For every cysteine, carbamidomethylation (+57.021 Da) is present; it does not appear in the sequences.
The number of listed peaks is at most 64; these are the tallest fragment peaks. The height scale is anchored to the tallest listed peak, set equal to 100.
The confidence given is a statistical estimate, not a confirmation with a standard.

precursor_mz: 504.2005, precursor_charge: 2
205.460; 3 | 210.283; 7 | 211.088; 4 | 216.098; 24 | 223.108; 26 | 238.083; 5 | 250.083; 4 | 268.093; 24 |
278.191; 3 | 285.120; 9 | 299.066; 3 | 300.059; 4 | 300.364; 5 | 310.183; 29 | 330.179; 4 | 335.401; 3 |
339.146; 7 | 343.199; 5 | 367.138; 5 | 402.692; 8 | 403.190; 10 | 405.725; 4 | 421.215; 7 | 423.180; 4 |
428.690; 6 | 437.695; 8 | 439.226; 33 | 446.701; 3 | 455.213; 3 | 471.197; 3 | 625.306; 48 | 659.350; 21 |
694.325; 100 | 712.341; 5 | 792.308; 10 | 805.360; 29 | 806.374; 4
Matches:
* SQS(ph)WEER(+6) | 0.99
Theoretical neutral mass: 1006.3853 Da
Mass error: +1.2 ppm
Organism: Homo sapiens
Precursor neutral mass: 1006.386 Da
Labelled peaks: 310.183 (y2) | 439.226 (y3) | 625.306 (y4) | 792.308 (y5) | 216.098 (b2) | 421.215 (y3-H2O) | 694.325 (y5-H3PO4) | 285.120 (b3-H3PO4) | 471.197 (b4-H3PO4) | 455.213 (precursor-H3PO4 2+)

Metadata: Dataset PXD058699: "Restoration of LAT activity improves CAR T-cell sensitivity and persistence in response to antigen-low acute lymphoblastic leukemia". The sample analysed here came from Homo sapiens. The digest was prepared with trypsin. MS/MS on Q Exactive HF-X, fragmentation by HCD.